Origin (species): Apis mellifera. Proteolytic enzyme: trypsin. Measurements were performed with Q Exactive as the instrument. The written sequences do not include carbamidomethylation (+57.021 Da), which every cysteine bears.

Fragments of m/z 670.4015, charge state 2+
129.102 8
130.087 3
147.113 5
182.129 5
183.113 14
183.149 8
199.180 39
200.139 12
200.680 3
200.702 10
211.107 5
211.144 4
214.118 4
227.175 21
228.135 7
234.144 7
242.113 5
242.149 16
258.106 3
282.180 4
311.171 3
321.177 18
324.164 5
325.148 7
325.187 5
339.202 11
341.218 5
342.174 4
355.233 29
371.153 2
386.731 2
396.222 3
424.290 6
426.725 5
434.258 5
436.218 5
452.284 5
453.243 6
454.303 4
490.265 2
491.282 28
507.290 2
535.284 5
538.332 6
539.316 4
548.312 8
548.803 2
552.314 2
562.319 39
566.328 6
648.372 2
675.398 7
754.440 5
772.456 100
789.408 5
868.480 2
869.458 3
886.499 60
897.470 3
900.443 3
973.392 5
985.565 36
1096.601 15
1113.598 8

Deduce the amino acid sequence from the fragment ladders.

The precursor appears at m/z 670.4015 with charge 2+; its neutral mass is 1338.788 Da.

y series (read from the C-terminus; start 19.018, water plus a proton):
y1 147.113: +128.095 = K
y2 234.144: +87.031 = S
y3 321.177: +87.033 = S
y4 434.258: +113.081 = L/I
y5 491.282: +57.024 = G
y6 562.319: +71.037 = A
y7 675.398: +113.079 = L/I
y8 772.456: +97.058 = P
y9 886.499: +114.043 = N
y10 985.565: +99.066 = V
From the last y ion to the whole peptide (MH+): 354.23 = a stretch that the mass alone does not identify

Take a proton (1.007) as the start and read the b series from the N-terminus:
b2 227.175: +226.168 = a gap consistent with L/I + L/I
b3 355.233: +128.058 = Q
b4 454.303: +99.070 = V

Combined: <gap 226.168>QVNPLAGLSSK. These steps give only the mass of each gap. Each L may be isoleucine.

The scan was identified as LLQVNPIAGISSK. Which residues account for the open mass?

LL accounts for the 226.168 gap (calc. 226.168).
The peptide's calculated mass is 1338.787 Da.

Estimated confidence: 0.99
Fragment ions: 147.113: y1+, 234.144: y2+, 321.177: y3+, 434.258: y4+, 491.282: y5+, 562.319: y6+, 675.398: y7+, 772.456: y8+, 386.731: y8++, 886.499: y9+, 985.565: y10+, 227.175: b2+, 355.233: b3+, 454.303: b4+, 129.102: y1-H2O+, 130.087: y1-NH3+, 754.440: y8-H2O+, 868.480: y9-H2O+, 1096.601: y11-NH3+, 548.312: y11-H2O++, 548.803: y11-NH3++, 648.372: b6-NH3+, 199.180: a2+, 183.149: internal PI-CO, 200.139: internal QV-CO, 211.144: internal PI, 214.118: internal VN, 228.135: internal QV, 242.149: internal LQ, 282.180: internal PIA, 311.171: internal VNP, 325.187: internal NPI, 339.202: internal PIAG, 341.218: internal LQV, 342.174: internal QVN, 396.222: internal NPIA, 452.284: internal PIAGI, 539.316: internal PIAGIS